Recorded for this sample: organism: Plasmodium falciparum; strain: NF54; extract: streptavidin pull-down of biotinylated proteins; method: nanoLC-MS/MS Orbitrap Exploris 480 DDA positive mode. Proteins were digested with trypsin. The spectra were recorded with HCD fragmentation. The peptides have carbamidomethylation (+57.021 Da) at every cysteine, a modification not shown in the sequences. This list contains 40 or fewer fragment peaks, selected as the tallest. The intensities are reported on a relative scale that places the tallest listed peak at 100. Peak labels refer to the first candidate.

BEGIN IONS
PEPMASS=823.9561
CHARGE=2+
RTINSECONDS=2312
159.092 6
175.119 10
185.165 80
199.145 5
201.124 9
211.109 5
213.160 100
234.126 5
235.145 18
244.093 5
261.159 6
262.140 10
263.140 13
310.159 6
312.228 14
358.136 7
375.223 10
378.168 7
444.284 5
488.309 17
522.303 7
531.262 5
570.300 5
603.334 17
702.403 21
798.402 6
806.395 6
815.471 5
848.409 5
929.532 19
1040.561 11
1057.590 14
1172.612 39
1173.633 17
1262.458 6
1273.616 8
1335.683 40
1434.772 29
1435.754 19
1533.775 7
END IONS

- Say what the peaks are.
  185.165 a2 | 199.145 VV internal | 213.160 b2 | 235.145 VY-CO internal | 244.093 DQ internal | 262.140 y2 | 263.140 VY internal | 312.228 b3 | 358.136 DQN internal | 375.223 y3 | 378.168 VYD internal | 488.309 y4 | 603.334 y5 | 702.403 y6 | 929.532 y8 | 1040.561 y9-NH3 | 1057.590 y9 | 1172.612 y10 | 1335.683 y11

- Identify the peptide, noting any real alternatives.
  IVVYDQNIVDLIDK
Certainty: 99%

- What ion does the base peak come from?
  m/z 213.160: b2, the first 2 residues (IV), charge 1+.

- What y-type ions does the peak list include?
  y2, y3, y4, y5, y6, y8, y9, y10 and y11.